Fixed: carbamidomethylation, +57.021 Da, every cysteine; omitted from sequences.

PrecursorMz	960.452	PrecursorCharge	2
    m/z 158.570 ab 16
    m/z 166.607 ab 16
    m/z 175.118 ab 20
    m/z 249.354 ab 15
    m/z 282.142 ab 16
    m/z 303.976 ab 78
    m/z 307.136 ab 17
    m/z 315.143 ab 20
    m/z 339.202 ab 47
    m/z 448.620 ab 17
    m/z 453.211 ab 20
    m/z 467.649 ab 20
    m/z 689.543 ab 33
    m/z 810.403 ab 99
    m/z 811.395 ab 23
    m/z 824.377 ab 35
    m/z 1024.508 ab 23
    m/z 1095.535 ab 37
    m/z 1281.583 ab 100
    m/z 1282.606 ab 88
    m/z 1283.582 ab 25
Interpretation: GDQPLQGEATVEELYDR
Match confidence: fairly confident
Alternatives: nothing close
PTMs: none | Cleavages seen: 7 of 16 | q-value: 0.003 | Taxon: Danio rerio | Residues the ladder does not order: G1-Q3, P4-Q6, G7-E8, T10-V11, E12-L14, Y15-D16
Peak assignments:
175.12	y1
453.21	y3
824.38	y6
1024.51	y8
1095.54	y9
1281.58	y11
810.40	y14(2+)
339.20	internal QPL

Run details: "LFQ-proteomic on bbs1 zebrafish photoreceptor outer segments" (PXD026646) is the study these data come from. Organism: Danio rerio. Recorded for this sample: material: photoreceptor outer segments (retina); genotype: bbs1 knockout; time: adult, 5 months; extract: sucrose gradient enriched outer segments. Digestion enzyme: trypsin. Recorded with HCD fragmentation (instrument: Q Exactive HF).